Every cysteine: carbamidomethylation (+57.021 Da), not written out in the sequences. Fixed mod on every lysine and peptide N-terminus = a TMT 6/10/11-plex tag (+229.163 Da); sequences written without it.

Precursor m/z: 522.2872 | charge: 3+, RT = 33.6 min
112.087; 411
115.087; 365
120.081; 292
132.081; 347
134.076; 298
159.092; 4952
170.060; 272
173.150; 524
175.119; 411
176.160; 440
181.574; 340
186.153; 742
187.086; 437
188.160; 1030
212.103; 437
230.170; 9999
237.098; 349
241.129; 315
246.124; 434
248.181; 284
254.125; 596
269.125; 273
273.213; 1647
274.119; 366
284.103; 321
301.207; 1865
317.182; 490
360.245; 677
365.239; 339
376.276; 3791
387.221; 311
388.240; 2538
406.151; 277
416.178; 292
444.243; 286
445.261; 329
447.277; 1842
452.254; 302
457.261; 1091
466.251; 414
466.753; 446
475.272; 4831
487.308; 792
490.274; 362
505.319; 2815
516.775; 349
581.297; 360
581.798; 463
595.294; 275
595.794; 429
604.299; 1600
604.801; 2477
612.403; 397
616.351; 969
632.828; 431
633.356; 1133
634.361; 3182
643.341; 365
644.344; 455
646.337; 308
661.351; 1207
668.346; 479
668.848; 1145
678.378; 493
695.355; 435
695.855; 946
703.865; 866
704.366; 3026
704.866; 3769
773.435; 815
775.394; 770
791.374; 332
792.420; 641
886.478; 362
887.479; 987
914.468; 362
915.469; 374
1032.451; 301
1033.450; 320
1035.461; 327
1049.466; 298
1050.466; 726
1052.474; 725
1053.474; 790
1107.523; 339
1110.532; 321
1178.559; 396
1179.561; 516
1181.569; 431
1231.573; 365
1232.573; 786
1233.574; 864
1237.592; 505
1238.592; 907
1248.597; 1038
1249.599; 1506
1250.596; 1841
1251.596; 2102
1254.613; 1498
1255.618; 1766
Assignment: ASSWNREEK [near certain, 99%]
Modified residues: only the fixed ones
Monoisotopic mass: 1563.8411 Da
Share of listed intensity explained: 50%
Bonds covered: 8 of 8
Protein match: Neuronal-specific septin-3 (Septin3, Q9Z1S5)
Observed mass: 1563.840 Da
What each peak is: 112.09 immonium R-NH3, 159.09 immonium W, 230.17 whole tag, 273.21 a1, 301.21 b1, 360.25 a2, 376.28 y1, 387.22 y4-NH3^2, 388.24 b2, 444.24 y5-NH3^2, 447.28 a3, 457.26 b3-H2O, 466.25 b6^2, 466.75 b6^2 isotope, 475.27 b3, 487.31 y2-H2O, 505.32 y2, 595.29 b8^2, 616.35 y3-H2O, 632.83 y8^2, 633.36 a4, 634.36 y3, 643.34 b4-H2O, 661.35 b4, 773.44 y4-NH3, 775.39 b5, 887.48 y5-NH3, 914.47 b6-NH3, 915.47 b6-NH3 isotope

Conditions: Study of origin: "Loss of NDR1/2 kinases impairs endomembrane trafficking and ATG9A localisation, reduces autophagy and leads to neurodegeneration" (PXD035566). Sample: Mus musculus. Experimental condition: strain: C57BL/6J background; material: hippocampus; time: postnatal day 20; extract: total proteome (phospho-enrichment flow-through), high-pH reversed-phase fraction; tmt mix: 5 control and 5 Ndr1/2 double knockout hippocampi; fraction: high-pH fraction 4. The protease used was trypsin. The measurements used Orbitrap Eclipse as the mass spectrometer and HCD for fragmentation.